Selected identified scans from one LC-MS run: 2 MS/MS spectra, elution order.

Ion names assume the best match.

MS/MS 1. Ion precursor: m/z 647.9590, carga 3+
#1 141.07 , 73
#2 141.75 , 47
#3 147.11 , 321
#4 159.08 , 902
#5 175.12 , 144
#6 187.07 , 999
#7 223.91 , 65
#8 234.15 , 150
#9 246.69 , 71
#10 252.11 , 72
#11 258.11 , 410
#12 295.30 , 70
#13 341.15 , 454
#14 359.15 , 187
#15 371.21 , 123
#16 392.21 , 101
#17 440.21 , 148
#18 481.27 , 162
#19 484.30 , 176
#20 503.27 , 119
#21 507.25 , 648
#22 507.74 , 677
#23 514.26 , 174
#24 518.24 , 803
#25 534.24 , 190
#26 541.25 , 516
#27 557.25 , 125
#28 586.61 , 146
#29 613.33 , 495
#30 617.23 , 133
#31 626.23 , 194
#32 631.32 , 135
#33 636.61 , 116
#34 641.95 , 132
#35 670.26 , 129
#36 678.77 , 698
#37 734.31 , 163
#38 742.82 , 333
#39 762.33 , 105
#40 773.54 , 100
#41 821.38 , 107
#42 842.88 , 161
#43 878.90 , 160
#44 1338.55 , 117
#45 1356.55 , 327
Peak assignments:
y1	147.11
a2	159.08
b2	187.07
y2	234.15
b3	258.11
b4-18	341.15
b4	359.15
y4	392.21
b5-18	440.21
b10^2	514.26
precursor-18^3	641.95
y12-17^2	670.26
y12^2	678.77
y13-17^2	734.31
y13^2	742.82
y15^2	842.88
y12-18	1338.55
y12	1356.55
Peptide: DAATVKPTENNEEESASK, carrying a sodium ion in place of a proton (+21.982 Da) at an undetermined site
How sure: high, 90%
Neutral mass: 1940.855 Da

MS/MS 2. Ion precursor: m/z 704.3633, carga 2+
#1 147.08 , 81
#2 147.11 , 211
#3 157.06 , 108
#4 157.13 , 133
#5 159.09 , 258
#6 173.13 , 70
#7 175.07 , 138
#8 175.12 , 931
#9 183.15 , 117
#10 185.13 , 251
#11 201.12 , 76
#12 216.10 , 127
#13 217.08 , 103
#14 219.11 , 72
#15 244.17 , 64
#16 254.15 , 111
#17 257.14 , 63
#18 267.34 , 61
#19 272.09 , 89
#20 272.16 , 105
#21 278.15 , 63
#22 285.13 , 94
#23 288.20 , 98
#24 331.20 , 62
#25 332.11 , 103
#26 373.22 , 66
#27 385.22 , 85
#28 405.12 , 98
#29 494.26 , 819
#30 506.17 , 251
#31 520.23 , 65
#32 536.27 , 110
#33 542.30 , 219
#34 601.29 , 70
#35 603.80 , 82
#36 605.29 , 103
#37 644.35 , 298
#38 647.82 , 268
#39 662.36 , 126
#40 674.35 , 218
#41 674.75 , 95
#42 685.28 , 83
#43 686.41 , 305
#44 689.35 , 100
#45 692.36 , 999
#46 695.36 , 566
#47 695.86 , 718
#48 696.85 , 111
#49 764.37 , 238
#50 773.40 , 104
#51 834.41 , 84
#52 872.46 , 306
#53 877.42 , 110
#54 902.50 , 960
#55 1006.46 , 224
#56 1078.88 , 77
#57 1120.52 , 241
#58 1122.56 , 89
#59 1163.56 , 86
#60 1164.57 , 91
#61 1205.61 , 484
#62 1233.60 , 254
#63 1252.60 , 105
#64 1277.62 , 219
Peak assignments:
a2	157.13
int. SL-28	173.13
y1	175.12
b2	185.13
int. SL	201.12
a3	244.17
b3-18	254.15
b3	272.16
y2	288.20
y3-17	385.22
b5	536.27
y5	644.35
y11^2	647.82
precursor-18^2	695.36
precursor-18^2 iso1	695.86
y6	773.40
y7	872.46
y8-17	1006.46
b10	1120.52
a11	1205.61
b11	1233.60
y11-17	1277.62
Peptide: IASLEVENQNLR, carrying a sodium ion in place of a proton (+21.982 Da) at an undetermined site
How sure: high, 90%
Neutral mass: 1406.712 Da

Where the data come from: Species of origin: Rattus norvegicus. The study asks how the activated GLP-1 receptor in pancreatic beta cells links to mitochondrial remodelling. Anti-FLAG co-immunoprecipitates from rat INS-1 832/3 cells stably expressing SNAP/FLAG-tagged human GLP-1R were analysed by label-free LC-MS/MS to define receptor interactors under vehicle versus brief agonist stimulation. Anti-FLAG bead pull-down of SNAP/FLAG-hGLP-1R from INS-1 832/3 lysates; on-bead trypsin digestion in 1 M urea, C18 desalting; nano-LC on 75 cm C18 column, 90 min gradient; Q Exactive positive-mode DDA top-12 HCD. Proteins were digested with trypsin. Tandem mass spectra were obtained on Q Exactive by means of HCD fragmentation.